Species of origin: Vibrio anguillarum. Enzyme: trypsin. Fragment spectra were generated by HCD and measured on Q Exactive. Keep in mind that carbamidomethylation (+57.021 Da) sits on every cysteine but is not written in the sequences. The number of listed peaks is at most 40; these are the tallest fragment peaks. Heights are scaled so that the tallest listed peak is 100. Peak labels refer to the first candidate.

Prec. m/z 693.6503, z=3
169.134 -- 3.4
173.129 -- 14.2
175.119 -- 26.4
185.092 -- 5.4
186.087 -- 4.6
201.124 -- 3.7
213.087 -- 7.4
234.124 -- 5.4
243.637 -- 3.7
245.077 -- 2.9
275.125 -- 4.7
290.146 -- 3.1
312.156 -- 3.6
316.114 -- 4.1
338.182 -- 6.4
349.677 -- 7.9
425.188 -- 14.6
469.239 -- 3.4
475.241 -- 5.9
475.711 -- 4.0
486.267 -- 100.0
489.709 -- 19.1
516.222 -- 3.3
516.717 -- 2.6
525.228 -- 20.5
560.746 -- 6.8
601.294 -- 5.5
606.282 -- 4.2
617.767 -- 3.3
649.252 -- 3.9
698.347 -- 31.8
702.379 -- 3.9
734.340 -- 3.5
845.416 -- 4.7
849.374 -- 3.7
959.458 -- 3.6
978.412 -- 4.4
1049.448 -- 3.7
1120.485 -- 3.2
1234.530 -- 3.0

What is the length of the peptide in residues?
Residue count: 18.

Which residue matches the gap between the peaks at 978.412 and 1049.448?
They sit 71.036 apart, and that matches alanine (A) (residue mass 71.037).

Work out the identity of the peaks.
175.119 (y(1) +R); 290.146 (y(2) +D); 486.267 (y(4) +PV); 243.637 (y(4)^2+); 601.294 (y(5) +D); 698.347 (y(6) +P); 349.677 (y(6)^2+); 845.416 (y(7) +F); 959.458 (y(8) +N); 201.124 (b(2) +TV); 338.182 (b(3) +H); 475.241 (b(4) +H); 606.282 (b(5) +M); 734.340 (b(6) +Q); 849.374 (b(7) +D); 425.188 (b(7)^2+); 978.412 (b(8) +E); 489.709 (b(8)^2+); 1049.448 (b(9) +A); 525.228 (b(9)^2+); 1120.485 (b(10) +A); 560.746 (b(10)^2+); 1234.530 (b(11) +N); 617.767 (b(11)^2+); 469.239 (y(4)-NH3); 516.222 (b(9)-H2O^2+); 516.717 (b(9)-NH3^2+); 173.129 (a(2)); 185.092 (int. PD-CO); 186.087 (int. AN); 213.087 (int. PD); 245.077 (int. DE); 275.125 (int. HH); 312.156 (int. DPV); 316.114 (int. DEA)

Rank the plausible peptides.
TVHHMQDEAANFPDPVDR
How sure: firm
Alternatives: -

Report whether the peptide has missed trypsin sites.
None.

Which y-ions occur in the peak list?
y1, y2, y4, y5, y6, y7 and y8.